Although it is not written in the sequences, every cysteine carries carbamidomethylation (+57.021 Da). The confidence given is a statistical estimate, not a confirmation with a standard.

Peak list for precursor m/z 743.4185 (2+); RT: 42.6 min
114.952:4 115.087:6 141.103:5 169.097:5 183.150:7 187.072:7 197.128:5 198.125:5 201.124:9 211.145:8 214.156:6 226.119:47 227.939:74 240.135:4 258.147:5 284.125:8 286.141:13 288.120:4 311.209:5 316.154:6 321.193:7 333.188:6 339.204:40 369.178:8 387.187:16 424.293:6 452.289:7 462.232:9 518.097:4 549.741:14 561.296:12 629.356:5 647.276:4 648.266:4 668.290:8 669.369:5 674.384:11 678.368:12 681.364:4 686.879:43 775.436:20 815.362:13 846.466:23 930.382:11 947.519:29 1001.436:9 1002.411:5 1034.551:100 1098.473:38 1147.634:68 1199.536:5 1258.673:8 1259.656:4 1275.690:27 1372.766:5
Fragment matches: 183.150 [a2], 198.125 [internal PQ-CO], 201.124 [internal IS], 211.145 [b2], 226.119 [internal PQ], 288.120 [internal EAS], 311.209 [a3], 321.193 [b3-H2O], 333.188 [y3], 339.204 [b3], 387.187 [internal VEAS], 424.293 [a4], 452.289 [b4], 462.232 [y4], 561.296 [y5], 629.356 [y12-H2O++], 674.384 [y6], 678.368 [y13-NH3++], 686.879 [y13++], 775.436 [y7], 846.466 [y8], 947.519 [y9], 1034.551 [y10], 1147.634 [y11], 1258.673 [y12-NH3], 1275.690 [y12], 1372.766 [y13]
Proposed sequence: IPQISTATLVEASR, very high, 99%
PTMs: none | Theoretical neutral mass: 1484.8199 Da | Precursor error: +1.7 ppm | Share of listed intensity explained: 65% | Bond coverage: 11 of 13 | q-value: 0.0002

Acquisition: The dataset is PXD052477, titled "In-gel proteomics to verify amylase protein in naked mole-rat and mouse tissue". The study covers Mus musculus and Heterocephalus glaber. Conditions of this sample: extract: in-gel tryptic digest. Protease used: trypsin. Acquired on Orbitrap Exploris 480 with HCD.